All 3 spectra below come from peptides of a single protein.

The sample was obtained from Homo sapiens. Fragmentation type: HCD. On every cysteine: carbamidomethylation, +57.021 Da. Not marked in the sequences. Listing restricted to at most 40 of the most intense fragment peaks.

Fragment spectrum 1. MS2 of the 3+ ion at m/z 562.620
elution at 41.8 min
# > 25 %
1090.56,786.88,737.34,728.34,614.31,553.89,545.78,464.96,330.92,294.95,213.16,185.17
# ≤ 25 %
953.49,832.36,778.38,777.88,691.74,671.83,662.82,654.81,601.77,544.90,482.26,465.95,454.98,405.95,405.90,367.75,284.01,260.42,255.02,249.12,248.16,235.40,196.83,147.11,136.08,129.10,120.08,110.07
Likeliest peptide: IVMN[Deamidated]HHLQETSFTK (confidence 0.90)
Fragment annotation:
m/z 110.07: Imm-H
m/z 120.08: Imm-F
m/z 129.10: y1-H2O
m/z 147.11: y1
m/z 185.17: a2
m/z 213.16: b2
m/z 248.16: y2
m/z 249.12: internal FT
m/z 482.26: y4
m/z 545.78: y9++
m/z 614.31: y10++
m/z 662.82: y11-H2O++
m/z 671.83: y11++
m/z 728.34: y12-H2O++
m/z 737.34: y12++
m/z 777.88: y13-H2O++
m/z 778.38: y13-NH3++
m/z 786.88: y13++
m/z 953.49: y8
m/z 1090.56: y9

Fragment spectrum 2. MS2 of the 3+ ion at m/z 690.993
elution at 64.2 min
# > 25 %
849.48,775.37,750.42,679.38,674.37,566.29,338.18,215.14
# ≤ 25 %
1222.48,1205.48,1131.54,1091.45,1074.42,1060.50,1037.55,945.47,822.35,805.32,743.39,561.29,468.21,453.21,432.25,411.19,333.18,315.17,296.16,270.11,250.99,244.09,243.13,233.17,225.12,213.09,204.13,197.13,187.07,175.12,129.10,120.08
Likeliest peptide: FIGENM[Oxidation]NPDGMVALLDYR (confidence 0.99)
Fragment annotation:
m/z 120.08: Imm-F
m/z 175.12: y1
m/z 187.07: internal GE
m/z 213.09: internal PD
m/z 233.17: a2
m/z 244.09: internal EN
m/z 270.11: internal PDG
m/z 338.18: y2
m/z 453.21: y3
m/z 566.29: y4
m/z 679.38: y5
m/z 750.42: y6
m/z 805.32: b7-NH3
m/z 822.35: b7
m/z 849.48: y7
m/z 1037.55: y9
m/z 1074.42: b10-NH3
m/z 1091.45: b10
m/z 1222.48: b11

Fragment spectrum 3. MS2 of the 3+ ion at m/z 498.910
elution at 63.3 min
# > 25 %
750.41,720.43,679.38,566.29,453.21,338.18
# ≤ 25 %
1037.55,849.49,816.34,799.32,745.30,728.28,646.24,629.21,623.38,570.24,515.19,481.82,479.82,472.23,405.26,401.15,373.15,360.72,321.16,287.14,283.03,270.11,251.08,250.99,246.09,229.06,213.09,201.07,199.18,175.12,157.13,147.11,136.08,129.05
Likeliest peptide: MNPDGMVALLDYR (confidence 0.99)
Fragment annotation:
m/z 136.08: Imm-Y
m/z 175.12: y1
m/z 213.09: internal PD
m/z 229.06: b2-NH3
m/z 246.09: b2
m/z 270.11: internal PDG
m/z 321.16: y2-NH3
m/z 338.18: y2
m/z 401.15: internal PDGM
m/z 453.21: y3
m/z 515.19: b5
m/z 566.29: y4
m/z 629.21: b6-NH3
m/z 646.24: b6
m/z 679.38: y5
m/z 728.28: b7-NH3
m/z 745.30: b7
m/z 750.41: y6
m/z 799.32: b8-NH3
m/z 816.34: b8
m/z 849.49: y7
m/z 1037.55: y9

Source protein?
Translationally-controlled tumor protein (TPT1, P13693).

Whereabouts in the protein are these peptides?
IVMNHHLQETSFTK (72-85), FIGENMNPDGMVALLDYR (135-152), MNPDGMVALLDYR (140-152).

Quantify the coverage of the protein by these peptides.
The covered part amounts to 32 of 172 residues (19%).